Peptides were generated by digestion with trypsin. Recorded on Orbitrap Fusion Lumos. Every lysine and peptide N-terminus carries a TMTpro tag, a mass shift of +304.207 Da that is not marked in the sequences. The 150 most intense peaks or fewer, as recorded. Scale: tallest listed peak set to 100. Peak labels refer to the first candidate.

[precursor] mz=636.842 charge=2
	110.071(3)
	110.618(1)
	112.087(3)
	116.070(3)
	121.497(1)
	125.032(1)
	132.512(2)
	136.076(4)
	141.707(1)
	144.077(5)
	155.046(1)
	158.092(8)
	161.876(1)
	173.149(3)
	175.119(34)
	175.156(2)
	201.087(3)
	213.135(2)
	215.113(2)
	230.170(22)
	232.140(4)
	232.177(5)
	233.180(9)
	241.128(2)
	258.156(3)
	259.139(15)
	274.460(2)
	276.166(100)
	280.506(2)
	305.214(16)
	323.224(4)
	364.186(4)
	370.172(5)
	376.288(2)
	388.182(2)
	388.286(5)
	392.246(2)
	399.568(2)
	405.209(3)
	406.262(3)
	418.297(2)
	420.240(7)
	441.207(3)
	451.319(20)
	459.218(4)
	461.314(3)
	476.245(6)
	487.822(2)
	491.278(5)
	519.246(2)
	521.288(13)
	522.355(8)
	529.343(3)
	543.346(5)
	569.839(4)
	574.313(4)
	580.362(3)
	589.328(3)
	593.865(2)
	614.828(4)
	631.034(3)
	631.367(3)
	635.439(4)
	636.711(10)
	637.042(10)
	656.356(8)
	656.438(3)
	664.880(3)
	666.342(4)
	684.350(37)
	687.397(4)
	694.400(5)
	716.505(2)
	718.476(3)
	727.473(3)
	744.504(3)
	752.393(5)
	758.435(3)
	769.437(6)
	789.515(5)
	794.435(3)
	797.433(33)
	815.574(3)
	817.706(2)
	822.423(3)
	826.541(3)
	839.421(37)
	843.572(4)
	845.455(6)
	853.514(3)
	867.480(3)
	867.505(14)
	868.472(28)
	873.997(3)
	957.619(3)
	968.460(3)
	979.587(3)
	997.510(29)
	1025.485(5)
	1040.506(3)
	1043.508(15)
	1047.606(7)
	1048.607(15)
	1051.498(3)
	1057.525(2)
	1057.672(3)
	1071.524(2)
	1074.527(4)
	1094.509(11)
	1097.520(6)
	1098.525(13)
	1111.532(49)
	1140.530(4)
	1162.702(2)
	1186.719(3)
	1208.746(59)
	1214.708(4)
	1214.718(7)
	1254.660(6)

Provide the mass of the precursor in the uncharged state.
Take the m/z, subtract 1.00728, multiply what remains by 2, and you get 1271.669 Da.

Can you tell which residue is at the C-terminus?
R (arginine).

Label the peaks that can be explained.
276.166 is y2, 684.350 is b3, 839.421 is y7, 175.119 is y1, 797.433 is b4, 997.510 is b6, 868.472 is b5, 305.214 is cleaved tag, 259.139 is y2-NH3, 521.288 is b2, 656.356 is a3, 158.092 is y1-NH3, 769.437 is a4, 476.245 is y4, 752.393 is y6, 459.218 is y4-NH3, 136.076 is imm Y, 666.342 is b3-H2O, 364.186 is SYL internal, 406.262 is a1, 112.087 is imm R-NH3, 589.328 is y5, 201.087 is AE internal, 258.156 is y2-H2O, 405.209 is y3, 388.182 is y3-NH3

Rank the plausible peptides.
ESYLAETR
How sure: 99%

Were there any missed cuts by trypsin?
None present.

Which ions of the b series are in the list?
b2, b3, b4, b5 and b6.

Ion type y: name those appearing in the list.
y1, y2, y3, y4, y5, y6 and y7.